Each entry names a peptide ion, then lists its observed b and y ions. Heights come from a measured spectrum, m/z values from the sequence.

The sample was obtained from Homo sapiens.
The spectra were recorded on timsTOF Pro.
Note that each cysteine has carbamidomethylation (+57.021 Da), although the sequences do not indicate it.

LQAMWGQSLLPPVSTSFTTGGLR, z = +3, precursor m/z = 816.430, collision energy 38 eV
313.187 55 b3+
503.294 33 y5+
604.341 32 y6+
611.825 59 y12++
630.307 21 b5+
660.351 100 y13++
815.387 39 b7+
838.442 44 y8+
902.419 54 b8+
1015.503 37 b9+
1026.521 26 y10+
1125.590 35 y11+
1128.587 30 b10+
1222.643 21 y12+
1319.695 62 y13+

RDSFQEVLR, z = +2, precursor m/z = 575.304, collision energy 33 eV
272.135 6 b2+
288.203 9 y2+
359.167 26 b3+
387.271 64 y3+
506.236 53 b4+
516.314 28 y4+
634.294 73 b5+
644.373 32 y5+
763.337 100 b6+
791.441 43 y6+
862.405 75 b7+
878.473 40 y7+
975.489 25 b8+
993.500 36 y8+

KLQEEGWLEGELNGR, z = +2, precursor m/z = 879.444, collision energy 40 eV
370.245 92 b3+
459.267 49 y4+
499.287 54 b4+
628.330 9 b5+
645.331 76 y6+
685.352 79 b6+
774.374 75 y7+
871.431 76 b7+
887.458 100 y8+
1073.537 78 y9+
1130.559 84 y10+
1388.644 71 y12+
1629.787 9 y14+

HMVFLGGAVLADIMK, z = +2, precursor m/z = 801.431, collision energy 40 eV
269.107 31 b2+
278.153 37 y2+
368.175 61 b3+
391.237 41 y3+
506.264 42 y4+
515.244 75 b4+
577.301 28 y5+
628.328 80 b5+
685.349 55 b6+
690.385 73 y6+
742.370 11 b7+
789.454 10 y7+
813.408 41 b8+
860.491 13 y8+
912.476 43 b9+
917.512 19 y9+
974.534 100 y10+
1025.560 25 b10+
1087.618 66 y11+
1096.597 11 b11+
1211.624 32 b12+
1234.686 47 y12+
1324.708 24 b13+
1333.755 38 y13+
1455.749 2 b14+
1464.795 11 y14+

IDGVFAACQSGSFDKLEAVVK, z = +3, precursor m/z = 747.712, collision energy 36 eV
246.181 74 y2+
286.140 88 b3+
385.208 87 b4+
416.287 73 y4+
545.329 36 y5+
640.348 83 y12++
658.413 49 y6+
674.351 79 b7+
784.393 88 y14++
786.508 37 y7+
819.911 77 y15++
855.430 100 y16++
928.964 81 y17++
1007.009 73 y19++
1064.523 66 y20++
1192.657 21 y11+
1279.689 8 y12+
1407.748 40 y13+

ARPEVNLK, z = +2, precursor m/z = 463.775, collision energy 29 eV
260.197 34 y2+
374.240 32 y3+
454.241 84 b4+
473.308 49 y4+
553.309 100 b5+
602.351 42 y5+
667.352 68 b6+
699.404 24 y6+
780.436 54 b7+
855.505 32 y7+

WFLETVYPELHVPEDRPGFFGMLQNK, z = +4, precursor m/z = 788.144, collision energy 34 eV
334.155 18 b2+
447.239 30 b3+
677.329 22 b5+
690.360 100 y6+
818.401 82 y14++
867.935 35 y15++
939.461 55 b7+
1106.054 25 y19++

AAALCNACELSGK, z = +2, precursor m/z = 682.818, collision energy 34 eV
291.166 82 y3+
327.203 100 b4+
404.250 54 y4+
487.233 45 b5+
672.313 10 b7+
693.324 36 y6+
764.361 71 y7+
878.404 89 y8+
961.387 47 b9+
1038.434 53 y9+
1074.471 44 b10+
1151.518 68 y10+
1222.555 15 y11+

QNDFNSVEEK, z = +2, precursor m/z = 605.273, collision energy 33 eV
405.198 14 y3+
504.266 38 y4+
591.298 65 y5+
619.247 61 b5+
705.341 48 y6+
852.410 100 y7+
967.437 20 y8+
1063.433 38 b9+
1081.480 56 y9+

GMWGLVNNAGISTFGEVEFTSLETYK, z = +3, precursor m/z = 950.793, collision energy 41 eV
644.323 68 b6+
740.383 43 y6+
841.430 48 y7+
943.445 100 b9+
1104.029 44 y20++
1117.541 34 y9+
1216.610 27 y10+
1301.631 8 b13+